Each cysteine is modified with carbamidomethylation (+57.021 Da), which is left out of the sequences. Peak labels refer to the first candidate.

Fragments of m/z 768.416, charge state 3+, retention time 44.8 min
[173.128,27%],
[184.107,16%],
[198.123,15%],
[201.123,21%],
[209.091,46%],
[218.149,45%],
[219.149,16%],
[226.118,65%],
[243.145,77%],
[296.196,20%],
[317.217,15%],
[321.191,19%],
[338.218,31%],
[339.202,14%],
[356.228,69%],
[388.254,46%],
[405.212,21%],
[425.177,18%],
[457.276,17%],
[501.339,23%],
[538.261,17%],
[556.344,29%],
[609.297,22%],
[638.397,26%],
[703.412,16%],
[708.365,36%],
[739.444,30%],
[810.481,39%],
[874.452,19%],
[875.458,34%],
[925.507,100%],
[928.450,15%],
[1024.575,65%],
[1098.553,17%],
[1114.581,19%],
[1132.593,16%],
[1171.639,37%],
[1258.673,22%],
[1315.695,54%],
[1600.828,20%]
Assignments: 925.507 = y9, 243.145 = b2, 356.228 = b3, 226.118 = b2-NH3, 1024.575 = y10, 1315.695 = y13, 388.254 = y4, 218.149 = y2, 810.481 = y8, 1171.639 = y11, 875.458 = b8, 338.218 = b3-H2O, 739.444 = y7, 556.344 = b5, 638.397 = y6, 501.339 = y5, 1258.673 = y12, 405.212 = int. LGSF, 201.123 = y2-NH3, 1600.828 = y16, 1114.581 = b11-H2O, 874.452 = y17 2+, 425.177 = int. DATH, 457.276 = b4, 703.412 = b6, 1132.593 = b11, 317.217 = y3, 339.202 = b3-NH3
Possible peptides:
#1 NKITVFN[Deamidated]GLGSFVDATHIAVAK 0.95
PTMs: deamidation on N7
Chemical formula: C105H167N27O31
Theoretical neutral mass: 2302.2321 Da
Matched intensity: 79%
Backbone bonds with an ion: 18 of 21
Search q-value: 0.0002
Source protein: Dihydrolipoyl dehydrogenase (Fjoh_2133, A5FI10)
Residues: 106-127
Neutral mass: 2302.226 Da
Stretches of unproven order: N1-K2, N7-G8, A21-K22

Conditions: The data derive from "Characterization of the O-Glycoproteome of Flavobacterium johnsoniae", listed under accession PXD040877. Sample source (organism): Flavobacterium johnsoniae UW101. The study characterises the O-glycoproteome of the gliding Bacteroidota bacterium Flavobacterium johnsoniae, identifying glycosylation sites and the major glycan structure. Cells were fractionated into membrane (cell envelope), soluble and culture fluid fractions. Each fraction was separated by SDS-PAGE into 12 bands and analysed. Experimental condition: strain: UW101; extract: SDS-PAGE gel bands, trypsin digest. Protease for the digest: trypsin. What were the spectra measured on? Orbitrap Fusion Lumos.